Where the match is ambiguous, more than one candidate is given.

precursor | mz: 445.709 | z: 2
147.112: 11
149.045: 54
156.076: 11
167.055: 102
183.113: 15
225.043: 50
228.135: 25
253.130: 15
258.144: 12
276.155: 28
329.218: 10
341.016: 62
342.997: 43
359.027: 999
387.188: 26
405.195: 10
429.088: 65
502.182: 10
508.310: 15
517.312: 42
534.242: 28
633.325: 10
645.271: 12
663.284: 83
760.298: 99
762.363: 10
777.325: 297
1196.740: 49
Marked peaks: 147.112 [y1 +K]; 276.155 [y2 +E]; 405.195 [y3 +E]; 534.242 [y4 +E]; 663.284 [y5 +E]; 777.325 [y6 +N]; 228.135 [b2 +IN]; 258.144 [y2-H2O]; 387.188 [y3-H2O]; 645.271 [y5-H2O]; 760.298 [y6-NH3]
Match: INEEEEK 0.99
Elemental formula: C36H59N9O17
Calculated mass: 889.4029 Da
Bonds covered: 6 of 6
Protein: Protein SREK1IP1 (SREK1IP1, Q8N9Q2)
Organism: Homo sapiens
Neutral mass: 889.403 Da

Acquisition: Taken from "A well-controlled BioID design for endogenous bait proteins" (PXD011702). Sample source (organism): Homo sapiens. The study develops a BioID proximity-labelling design for endogenous p53 in which a T2A-BirA* module is knocked into the TP53 locus and a base editor converts T2A cleavage into a p53-BirA* fusion, giving isogenic control and bait populations. Endogenous-design samples are compared with forced overexpression of p53-BirA* and parental controls by label-free quantification after doxorubicin treatment, in biological triplicate. Recorded for this sample: strain: HCT116; material: cells; treatment: doxorubicin and biotin; dose: doxorubicin 1 µM; biotin 50 µM; time: 24 h; medium: McCoy's 5A with dialyzed FBS; extract: streptavidin enrichment of biotinylated proteins. Proteins were digested with trypsin. Spectra from Q Exactive. Where isotope peaks gave a fragment's charge, it was converted to its singly charged m/z.